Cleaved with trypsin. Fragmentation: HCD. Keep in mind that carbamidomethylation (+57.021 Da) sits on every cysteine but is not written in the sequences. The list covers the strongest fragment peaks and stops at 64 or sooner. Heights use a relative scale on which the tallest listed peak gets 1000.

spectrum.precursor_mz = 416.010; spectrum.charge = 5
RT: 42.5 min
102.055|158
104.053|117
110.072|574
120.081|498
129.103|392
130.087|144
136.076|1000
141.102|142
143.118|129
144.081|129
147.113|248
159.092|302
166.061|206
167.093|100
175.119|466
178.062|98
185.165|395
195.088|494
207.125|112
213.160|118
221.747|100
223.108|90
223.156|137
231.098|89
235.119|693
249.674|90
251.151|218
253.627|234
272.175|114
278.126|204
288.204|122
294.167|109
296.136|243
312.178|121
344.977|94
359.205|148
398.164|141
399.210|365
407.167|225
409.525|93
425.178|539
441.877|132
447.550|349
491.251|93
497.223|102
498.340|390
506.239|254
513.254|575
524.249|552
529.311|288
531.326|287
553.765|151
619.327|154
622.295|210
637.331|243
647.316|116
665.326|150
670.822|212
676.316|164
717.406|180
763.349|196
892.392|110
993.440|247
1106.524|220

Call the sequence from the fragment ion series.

With m/z 416.010 and charge 5+, the precursor has a neutral mass of 2075.014 Da.

The y ions, taken from the C-terminus, build up from water plus a proton (19.018):
y1 175.119: +156.101 = R
y2 312.178: +137.059 = H
y3 399.210: +87.032 = S
y4 513.254: +114.044 = N
y5 676.316: +163.062 = Y
y6 763.349: +87.033 = S
y7 892.392: +129.043 = E
y8 993.440: +101.048 = T
y9 1106.524: +113.084 = L/I
Delta (MH+ - last y): 969.50 = a stretch of undetermined residues

The b series is read from the N-terminus and starts from a proton (1.007):
b2 195.088: +194.081 = perhaps G + H (order unknown)
b3 296.136: +101.048 = T
b4 425.178: +129.042 = E
b5 524.249: +99.071 = V
b6 637.331: +113.082 = L/I

From b 637.331, y 1106.524 and the neutral mass: 333.17 = a stretch of undetermined residues

Partial sequence: [gap 194.081]TEVL[gap 333.17]LTESYNSHR. Read L as L or I.

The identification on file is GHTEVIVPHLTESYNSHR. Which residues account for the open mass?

GH accounts for the 194.081 gap (calc. 194.080).
VPH accounts for the 333.17 gap (calc. 333.180).
Its calculated mass is 2075.018 Da, and the precursor gives 2075.014.

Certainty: 99%
Fragment ions: y1 (175.119) | y2 (312.178) | y3 (399.210) | y4 (513.254) | y5 (676.316) | y6 (763.349) | y7 (892.392) | y8 (993.440) | y8++ (497.223) | y9 (1106.524) | y9++ (553.765) | y10++ (622.295) | y11++ (670.822) | y11+++ (447.550) | b2 (195.088) | b3 (296.136) | b4 (425.178) | b5 (524.249) | b6 (637.331) | y2-H2O (294.167) | b3-H2O (278.126) | b4-H2O (407.167) | b5-H2O (506.239) | b6-H2O (619.327) | a2 (167.093) | int(VI-CO) (185.165) | int(PH-CO) (207.125) | int(VI) (213.160) | int(HL-CO) (223.156) | int(TE) (231.098) | int(PH) (235.119) | int(HL) (251.151) | int(PHLTES) (665.326) | immonium E (102.055) | immonium H (110.072) | immonium Y (136.076)